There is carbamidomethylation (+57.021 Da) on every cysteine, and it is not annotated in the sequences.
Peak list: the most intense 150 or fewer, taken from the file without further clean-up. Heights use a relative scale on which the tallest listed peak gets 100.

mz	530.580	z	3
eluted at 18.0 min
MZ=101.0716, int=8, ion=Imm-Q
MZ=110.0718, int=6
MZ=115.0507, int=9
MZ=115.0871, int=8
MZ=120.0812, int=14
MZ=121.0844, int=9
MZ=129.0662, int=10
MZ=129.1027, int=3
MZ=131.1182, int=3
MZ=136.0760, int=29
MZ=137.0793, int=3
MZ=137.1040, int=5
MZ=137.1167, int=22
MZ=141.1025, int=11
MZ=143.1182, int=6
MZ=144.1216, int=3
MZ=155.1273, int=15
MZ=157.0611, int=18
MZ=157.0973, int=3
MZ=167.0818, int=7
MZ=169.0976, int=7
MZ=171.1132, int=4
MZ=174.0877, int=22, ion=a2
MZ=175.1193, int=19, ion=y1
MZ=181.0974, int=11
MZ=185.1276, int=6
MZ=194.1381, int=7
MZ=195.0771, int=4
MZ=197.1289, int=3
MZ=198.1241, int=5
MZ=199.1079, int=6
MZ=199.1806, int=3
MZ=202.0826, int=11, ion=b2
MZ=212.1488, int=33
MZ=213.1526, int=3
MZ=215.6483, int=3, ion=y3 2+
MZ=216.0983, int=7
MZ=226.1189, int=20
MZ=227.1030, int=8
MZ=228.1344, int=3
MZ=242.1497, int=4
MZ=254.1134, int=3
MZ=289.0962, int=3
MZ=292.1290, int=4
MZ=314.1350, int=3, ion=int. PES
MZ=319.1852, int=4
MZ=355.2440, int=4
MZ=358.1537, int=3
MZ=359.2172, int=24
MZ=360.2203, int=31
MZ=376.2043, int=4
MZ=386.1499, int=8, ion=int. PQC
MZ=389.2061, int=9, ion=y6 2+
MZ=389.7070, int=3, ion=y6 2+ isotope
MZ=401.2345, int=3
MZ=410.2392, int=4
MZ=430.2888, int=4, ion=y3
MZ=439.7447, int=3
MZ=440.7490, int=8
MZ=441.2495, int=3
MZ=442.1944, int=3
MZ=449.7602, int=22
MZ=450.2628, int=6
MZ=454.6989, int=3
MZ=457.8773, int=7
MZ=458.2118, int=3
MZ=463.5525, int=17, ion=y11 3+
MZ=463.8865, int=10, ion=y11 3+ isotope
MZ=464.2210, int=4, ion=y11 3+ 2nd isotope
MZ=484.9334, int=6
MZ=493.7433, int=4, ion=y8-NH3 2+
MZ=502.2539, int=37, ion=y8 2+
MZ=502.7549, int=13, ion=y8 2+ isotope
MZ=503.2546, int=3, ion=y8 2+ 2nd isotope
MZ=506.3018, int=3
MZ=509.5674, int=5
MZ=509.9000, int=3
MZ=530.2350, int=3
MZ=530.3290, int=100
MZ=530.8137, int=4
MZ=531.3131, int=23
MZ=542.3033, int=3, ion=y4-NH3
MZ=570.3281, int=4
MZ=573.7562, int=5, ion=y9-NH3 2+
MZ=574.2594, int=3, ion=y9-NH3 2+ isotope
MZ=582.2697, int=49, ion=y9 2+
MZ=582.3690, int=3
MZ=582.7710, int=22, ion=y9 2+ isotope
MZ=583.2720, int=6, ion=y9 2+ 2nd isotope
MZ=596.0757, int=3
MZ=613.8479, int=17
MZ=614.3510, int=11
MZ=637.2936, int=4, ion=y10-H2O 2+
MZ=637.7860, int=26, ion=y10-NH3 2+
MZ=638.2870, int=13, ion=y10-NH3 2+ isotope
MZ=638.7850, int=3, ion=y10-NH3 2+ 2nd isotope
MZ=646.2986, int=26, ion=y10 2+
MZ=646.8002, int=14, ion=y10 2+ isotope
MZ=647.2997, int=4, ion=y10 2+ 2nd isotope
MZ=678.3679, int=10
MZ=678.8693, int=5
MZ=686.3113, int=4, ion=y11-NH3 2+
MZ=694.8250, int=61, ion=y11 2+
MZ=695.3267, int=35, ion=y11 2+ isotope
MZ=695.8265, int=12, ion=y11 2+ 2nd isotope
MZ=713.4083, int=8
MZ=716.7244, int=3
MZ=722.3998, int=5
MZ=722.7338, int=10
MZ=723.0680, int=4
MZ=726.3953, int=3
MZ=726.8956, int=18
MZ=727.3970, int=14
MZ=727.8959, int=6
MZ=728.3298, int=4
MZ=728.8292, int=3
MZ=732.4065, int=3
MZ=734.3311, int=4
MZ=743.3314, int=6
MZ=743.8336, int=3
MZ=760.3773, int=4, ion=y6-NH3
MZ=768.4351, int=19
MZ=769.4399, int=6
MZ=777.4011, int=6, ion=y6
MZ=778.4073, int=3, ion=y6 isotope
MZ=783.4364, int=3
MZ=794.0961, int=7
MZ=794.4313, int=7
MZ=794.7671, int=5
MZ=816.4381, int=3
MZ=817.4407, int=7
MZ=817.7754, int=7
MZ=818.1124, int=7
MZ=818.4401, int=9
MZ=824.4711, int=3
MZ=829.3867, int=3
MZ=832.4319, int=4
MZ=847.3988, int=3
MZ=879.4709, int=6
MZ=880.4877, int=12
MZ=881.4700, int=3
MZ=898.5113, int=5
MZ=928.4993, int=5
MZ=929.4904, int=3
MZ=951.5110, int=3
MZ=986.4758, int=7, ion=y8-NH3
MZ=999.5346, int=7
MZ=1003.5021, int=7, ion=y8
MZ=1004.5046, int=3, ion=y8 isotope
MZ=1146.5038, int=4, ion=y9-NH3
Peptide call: NSPQCPESMEVRR - 0.99
Modified residues: only the fixed ones
Chemical formula: C62H104N22O23S2
Monoisotopic mass: 1588.7086 Da
Matched intensity: 36%
Bonds covered: 7 of 12
Source protein: Lipopolysaccharide-responsive and beige-like anchor protein (LRBA, P50851)
Position in protein: 828-840
Precursor neutral mass: 1588.718 Da
Residues whose order the peaks leave open: N1-S2, P6-E7, S8-E10, V11-R12

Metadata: Sample source (organism): Homo sapiens. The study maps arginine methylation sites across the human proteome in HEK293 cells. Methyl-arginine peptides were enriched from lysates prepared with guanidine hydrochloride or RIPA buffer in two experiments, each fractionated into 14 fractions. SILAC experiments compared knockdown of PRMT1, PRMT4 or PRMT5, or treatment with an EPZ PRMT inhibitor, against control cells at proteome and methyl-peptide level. Sample details: strain: HEK293; material: cells; extract: total proteome; method: SILAC labelling; fraction: 12. Enzymatic digestion was performed using trypsin. These are HCD spectra.